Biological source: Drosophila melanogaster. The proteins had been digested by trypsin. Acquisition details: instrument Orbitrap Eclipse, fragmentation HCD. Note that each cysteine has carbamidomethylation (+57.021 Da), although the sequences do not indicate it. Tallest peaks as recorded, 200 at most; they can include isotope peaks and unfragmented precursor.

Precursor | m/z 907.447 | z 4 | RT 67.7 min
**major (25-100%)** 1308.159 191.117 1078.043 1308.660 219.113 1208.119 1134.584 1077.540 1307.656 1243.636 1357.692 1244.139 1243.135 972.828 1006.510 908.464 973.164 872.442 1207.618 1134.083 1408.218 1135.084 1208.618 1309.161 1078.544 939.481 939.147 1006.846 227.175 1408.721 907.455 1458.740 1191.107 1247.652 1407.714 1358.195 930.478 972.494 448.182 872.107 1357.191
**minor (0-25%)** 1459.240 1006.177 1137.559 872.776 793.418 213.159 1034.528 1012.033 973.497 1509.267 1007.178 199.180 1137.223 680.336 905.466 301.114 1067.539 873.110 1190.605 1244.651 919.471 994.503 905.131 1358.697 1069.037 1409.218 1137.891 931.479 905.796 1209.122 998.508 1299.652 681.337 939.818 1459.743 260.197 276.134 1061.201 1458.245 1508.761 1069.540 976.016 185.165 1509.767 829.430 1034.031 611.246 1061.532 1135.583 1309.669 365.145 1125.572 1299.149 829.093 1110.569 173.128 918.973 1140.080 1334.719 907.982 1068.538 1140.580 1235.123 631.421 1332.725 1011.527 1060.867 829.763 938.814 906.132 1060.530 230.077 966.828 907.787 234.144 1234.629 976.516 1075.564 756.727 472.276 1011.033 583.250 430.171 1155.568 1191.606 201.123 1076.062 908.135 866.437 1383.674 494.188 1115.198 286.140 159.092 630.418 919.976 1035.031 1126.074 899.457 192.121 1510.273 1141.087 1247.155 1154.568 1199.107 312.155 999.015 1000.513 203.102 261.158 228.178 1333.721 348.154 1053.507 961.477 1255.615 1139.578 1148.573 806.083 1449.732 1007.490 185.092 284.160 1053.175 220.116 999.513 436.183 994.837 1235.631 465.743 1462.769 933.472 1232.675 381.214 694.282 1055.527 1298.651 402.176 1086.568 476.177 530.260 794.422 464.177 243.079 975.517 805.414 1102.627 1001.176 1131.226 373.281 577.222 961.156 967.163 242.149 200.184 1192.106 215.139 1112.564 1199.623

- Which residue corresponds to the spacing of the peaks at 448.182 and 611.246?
  The gap amounts to 163.064; the matching residue is tyrosine (Y) at residue mass 163.063.

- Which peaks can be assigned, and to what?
  y2 +SK at 234.144, y3 +F at 381.214, y6 +GQN at 680.336, y7 +L at 793.418, y8 +H at 930.478, y8++ at 465.743, y9 +H at 1067.539, y10 +S at 1154.568, y11 +T at 1255.615, y13 +GA at 1383.674, y19++ at 998.508, y20++ +A at 1034.031, y21++ +S at 1077.540, y22++ +I at 1134.083, y23++ +F at 1207.618, y23+++ at 805.414, y24++ +A at 1243.135, y24+++ at 829.093, y25++ +E at 1307.656, y25+++ at 872.107, y26++ +V at 1357.191, y26+++ at 905.131, y27++ +T at 1407.714, y27+++ at 938.814, y28++ +T at 1458.245, y28+++ at 972.494, y29++ +T at 1508.761, y29+++ at 1006.177, y30+++ +Y at 1060.530, b2 +FA at 219.113, b3 +G at 276.134, b5 +GD at 448.182, b6 +Y at 611.246, y22-NH3++ at 1125.572, y23-NH3++ at 1199.107, y24-NH3++ at 1234.629, y25-H2O++ at 1298.651, y28-NH3++ at 1449.732, b5-H2O at 430.171, b7-H2O at 694.282, a2 at 191.117, a6 at 583.250, internal-TV-CO at 173.128, internal-TT-H2O at 185.092, internal-TV at 201.123, internal-TT at 203.102, internal-GGD at 230.077, internal-IQ at 242.149, internal-FI at 261.158, internal-AGGD at 301.114, internal-EAF at 348.154, a2 isotope at 192.121, b2 isotope at 220.116, y6 isotope at 681.337, y7 isotope at 794.422, y24+++ isotope at 829.430, y24+++ 2nd isotope at 829.763, y25+++ isotope at 872.442, y25+++ 2nd isotope at 872.776, y25+++ 3rd isotope at 873.110, y26+++ isotope at 905.466, y26+++ 2nd isotope at 905.796, y26+++ 3rd isotope at 906.132, y8 isotope at 931.479, y27+++ isotope at 939.147, y27+++ 2nd isotope at 939.481, y27+++ 3rd isotope at 939.818, y28+++ isotope at 972.828, y28+++ 2nd isotope at 973.164, y28+++ 3rd isotope at 973.497, y19++ isotope at 999.015, y19++ 2nd isotope at 999.513, y29+++ isotope at 1006.510, y29+++ 2nd isotope at 1006.846, y29+++ 3rd isotope at 1007.178, y20++ isotope at 1034.528, y20++ 2nd isotope at 1035.031, y30+++ isotope at 1060.867, y30+++ 2nd isotope at 1061.201, y30+++ 3rd isotope at 1061.532, y9 isotope at 1068.538, y9 2nd isotope at 1069.540, y21++ isotope at 1078.043, y21++ 2nd isotope at 1078.544, y22-NH3++ isotope at 1126.074, y22++ isotope at 1134.584, y22++ 2nd isotope at 1135.084, y22++ 3rd isotope at 1135.583, y10 isotope at 1155.568, y23++ isotope at 1208.119, y23++ 2nd isotope at 1208.618, y23++ 3rd isotope at 1209.122, y24-NH3++ isotope at 1235.123, y24-NH3++ 2nd isotope at 1235.631, y24++ isotope at 1243.636, y24++ 2nd isotope at 1244.139, y24++ 3rd isotope at 1244.651, y25-H2O++ isotope at 1299.149, y25-H2O++ 2nd isotope at 1299.652, y25++ isotope at 1308.159, y25++ 2nd isotope at 1308.660, y25++ 3rd isotope at 1309.161, y26++ isotope at 1357.692, y26++ 2nd isotope at 1358.195, y26++ 3rd isotope at 1358.697, y27++ isotope at 1408.218, y27++ 2nd isotope at 1408.721, y27++ 3rd isotope at 1409.218, y28++ isotope at 1458.740, y28++ 2nd isotope at 1459.240, y28++ 3rd isotope at 1459.743, y29++ isotope at 1509.267, y29++ 2nd isotope at 1509.767, y29++ 3rd isotope at 1510.273

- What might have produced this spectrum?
  FAGGDYTTTVEAFISASGRAIQGATSHHLGQNFSK
How sure: firm, 99%

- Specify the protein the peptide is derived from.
  Bifunctional glutamate/proline--tRNA ligase (GluProRS, P28668), residues 1417 to 1451; the same sequence is also encoded elsewhere (other genes: 1).